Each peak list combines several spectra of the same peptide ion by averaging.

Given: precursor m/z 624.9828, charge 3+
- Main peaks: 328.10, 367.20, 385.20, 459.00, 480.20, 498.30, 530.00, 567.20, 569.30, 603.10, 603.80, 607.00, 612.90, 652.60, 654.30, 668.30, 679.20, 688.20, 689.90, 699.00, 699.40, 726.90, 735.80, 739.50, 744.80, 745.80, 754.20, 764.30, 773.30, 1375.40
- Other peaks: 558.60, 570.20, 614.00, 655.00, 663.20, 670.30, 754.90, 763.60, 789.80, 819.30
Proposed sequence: EFAEATGIDSLAVAIGTAH
Chance of being right: 99%
Molecular formula: C82H129N21O29 | Theoretical neutral mass: 1871.9265 Da | Cleavages seen: 11 of 18 | Protein: D-tagatose-1,6-bisphosphate aldolase subunit GatY (gatY, P0C8J6) | Position in protein: 162-180 | Taxon: Escherichia coli | Order not fixed by the main ion series: E1-A3, G7-I8, D9-L11, T17-H19
Assignments: y3 = 328.10 | y4-18 = 367.20 | y4 = 385.20 | y5-18 = 480.20 | y5 = 498.30 | b11-18^2 = 558.60 | y6 = 569.30 | y6 13C = 570.20 | b12^2 = 603.10 | y13^2 = 612.90 | y14-18^2 = 654.30 | y14^2 = 663.20 | y7 = 668.30 | b14^2 or b7-18 = 688.20 | y15-18^2 = 689.90 | y15^2 = 699.00 | b15-18^2 = 735.80 | y8 = 739.50 | b15^2 = 744.80 | y16^2 = 763.60 | b16-18^2 = 764.30 | b16^2 = 773.30 | y17-18^2 = 789.80 | b8 = 819.30

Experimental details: Species of origin: Escherichia coli. The spectra were recorded with CID fragmentation. The fragment scans are low resolution (about ±0.5 m/z).